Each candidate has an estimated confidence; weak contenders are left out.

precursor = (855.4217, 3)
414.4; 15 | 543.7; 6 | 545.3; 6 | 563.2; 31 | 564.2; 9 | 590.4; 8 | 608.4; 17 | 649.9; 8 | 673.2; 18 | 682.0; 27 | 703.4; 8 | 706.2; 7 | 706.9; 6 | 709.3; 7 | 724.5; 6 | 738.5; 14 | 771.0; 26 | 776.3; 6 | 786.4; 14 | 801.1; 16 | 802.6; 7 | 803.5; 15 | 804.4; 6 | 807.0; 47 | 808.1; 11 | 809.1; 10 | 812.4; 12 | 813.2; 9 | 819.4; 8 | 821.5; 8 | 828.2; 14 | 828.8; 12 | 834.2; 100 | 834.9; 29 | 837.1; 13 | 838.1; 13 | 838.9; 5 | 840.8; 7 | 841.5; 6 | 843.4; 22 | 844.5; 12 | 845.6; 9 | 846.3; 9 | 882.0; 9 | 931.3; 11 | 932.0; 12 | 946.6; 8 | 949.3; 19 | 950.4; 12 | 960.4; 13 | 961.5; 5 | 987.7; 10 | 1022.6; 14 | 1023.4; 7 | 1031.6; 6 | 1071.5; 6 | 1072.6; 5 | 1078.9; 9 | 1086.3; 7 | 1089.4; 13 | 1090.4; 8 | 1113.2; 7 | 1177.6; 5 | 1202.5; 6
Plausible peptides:
1. TREGNDLYHEM(+15.99)IETGVISLKDK | 0.90
PTMs: oxidation on M11
Chemical formula: C109H178N30O39S
Theoretical neutral mass: 2563.2588 Da
Mass error: -6.1 ppm
Explained intensity: 36%
Bond coverage: 13 of 21
Taxon: Bemisia tabaci
Neutral mass: 2563.243 Da
Order not fixed by the main ion series: T1-D6, T14-G15, L19-D21
Peak labels: 543.7: b9^2 | 545.3: y10^2 | 590.4: y5 | 608.4: b10^2 | 673.2: b6 | 682.0: b11^2 | 703.4: y6 | 738.5: b12^2 | 786.4: b7 | 807.0: b21^3 | 882.0: b15^2 | 931.3: b16^2 or b8-H2O | 946.6: y16^2 | 949.3: b8 | 950.4: b8 iso1 | 960.4: y9 | 961.5: y9 iso1 | 1022.6: b18-H2O^2 | 1031.6: b18^2 | 1071.5: y10-H2O | 1078.9: b19-H2O^2 | 1086.3: b9 | 1089.4: y10 or y19^2 | 1202.5: y11

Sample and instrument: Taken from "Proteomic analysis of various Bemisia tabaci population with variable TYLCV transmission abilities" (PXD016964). Source organism: Bemisia tabaci. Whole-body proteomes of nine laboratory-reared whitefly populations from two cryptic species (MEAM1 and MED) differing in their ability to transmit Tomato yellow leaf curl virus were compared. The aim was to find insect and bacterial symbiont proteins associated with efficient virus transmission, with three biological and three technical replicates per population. Experimental condition: material: whole adult insects; medium: cotton seedlings. enzyme=trypsin. Instrument | LTQ Orbitrap Velos. Fragment masses are of low resolution, good to about 0.5 m/z.